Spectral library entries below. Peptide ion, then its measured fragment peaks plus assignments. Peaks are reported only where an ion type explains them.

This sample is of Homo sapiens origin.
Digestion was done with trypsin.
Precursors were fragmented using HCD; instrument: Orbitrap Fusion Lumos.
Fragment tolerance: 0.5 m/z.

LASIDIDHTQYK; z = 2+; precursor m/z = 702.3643
129.09   20 (y1-H2O)
136.08   10 (Y immonium)
147.17   13 (y1)
157.05   46 (a2)
185.17   56 (b2)
244.12   7 (a3)
254.12   37 (b3-H2O)
272.18   50 (b3)
310.22   21 (y2)
357.20   12 (a4)
367.21   9 (b4-H2O)
420.21   6 (y3-H2O)
421.28   7 (y3-NH3)
438.28   9 (y3)
452.82   9 (y7++)
482.25   12 (b5-H2O)
500.31   13 (b5)
510.35   24 (y8++)
539.29   26 (y4)
540.30   6 (y4 13C)
566.96   27 (y9++)
610.42   54 (y10++)
658.30   9 (y5-H2O)
676.32   34 (y5)
677.36   9 (y5 13C)
693.52   17 (p-H2O++)
710.29   10 (b7-H2O)
791.36   42 (y6)
792.32   15 (y6 13C)
865.42   6 (b8)
904.43   35 (y7)
905.42   12 (y7 13C)
966.53   7 (b9)
1001.46   13 (y8-H2O)
1019.46   100 (y8)
1020.44   45 (y8 13C)
1094.55   9 (b10)
1132.57   23 (y9)
1133.58   11 (y9 13C)
1201.56   7 (y10-H2O)
1202.57   8 (y10-NH3)
1219.60   52 (y10)
1220.61   33 (y10 13C)
1290.67   12 (y11)
1291.63   6 (y11 13C)
P(correct): 99%

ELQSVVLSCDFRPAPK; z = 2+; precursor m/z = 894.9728
147.06   10 (y1)
215.07   12 (a2)
225.17   10 (b2-H2O)
244.12   25 (y2)
315.18   12 (y3)
353.16   21 (b3-H2O)
371.12   21 (b3)
458.20   25 (b4)
539.32   29 (b5-H2O)
638.31   19 (b6-H2O)
709.93   13 (y13++)
715.47   42 (y6)
886.01   37 (p-H2O++)
933.49   34 (y8)
1020.54   74 (y9)
1021.51   28 (y9 13C)
1133.60   76 (y10)
1134.57   37 (y10 13C)
1215.69   12 (y11-NH3)
1232.70   100 (y11)
1233.62   67 (y11 13C)
1331.75   16 (y12)
1332.67   16 (y12 13C)
1418.64   30 (y13)
1419.76   17 (y13 13C)
P(correct): 99%

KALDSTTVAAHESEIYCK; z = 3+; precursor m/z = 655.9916
183.09   15 (b2-NH3)
200.08   21 (b2)
250.10   55 (y2)
313.20   17 (b3)
411.18   10 (b4-NH3)
413.22   41 (y3)
414.17   14 (y3 13C)
428.22   19 (b4)
504.82   78 (y8++)
526.26   17 (y4)
540.23   22 (y9++)
548.44   24 (b11++)
575.84   18 (y10++)
613.02   23 (b12++)
625.38   27 (y11++)
676.02   11 (y12++)
699.32   19 (b7-H2O)
700.22   10 (b7-H2O 13C)
717.37   28 (b7)
718.41   12 (b7 13C)
720.97   74 (b14++)
742.31   43 (y6)
743.29   15 (y6 13C)
770.08   44 (y14++)
777.56   41 (b15++)
798.44   10 (b8-H2O)
816.35   20 (b8)
827.64   61 (y15++)
871.35   66 (y7)
872.34   24 (y7 13C)
884.18   95 (y16++)
887.49   20 (b9)
888.54   11 (b9 13C)
901.52   11 (b17-H2O++)
910.65   22 (b17++ or y17-H2O++)
919.74   100 (y17++)
958.49   47 (b10)
959.49   15 (b10 13C)
991.44   11 (y8-NH3)
1008.45   67 (y8)
1009.46   33 (y8 13C)
1079.47   42 (y9)
1080.50   31 (y9 13C)
1095.58   9 (b11)
1150.53   76 (y10)
1151.56   36 (y10 13C)
1249.59   23 (y11)
1250.56   19 (y11 13C)
1350.65   13 (y12)
1351.61   13 (y12 13C)
P(correct): 99%

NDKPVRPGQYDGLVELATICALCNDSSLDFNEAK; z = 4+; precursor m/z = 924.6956
218.19   19 (y2)
461.31   16 (y4)
608.28   32 (y5)
609.13   10 (y5 13C)
635.80   10 (b11++)
664.21   10 (b12++)
720.77   19 (b13++)
723.31   26 (y6)
770.56   40 (b14++)
835.13   100 (b15++)
891.68   20 (b16++)
927.13   28 (b17++)
968.67   32 (b18-H2O++)
977.70   21 (b18++)
1010.46   34 (y9)
1011.46   19 (y9 13C)
1120.93   10 (b21++)
1125.53   11 (y10)
1128.54   9 (y21++)
1239.62   11 (y11)
1629.67   11 (y15)
P(correct): 99%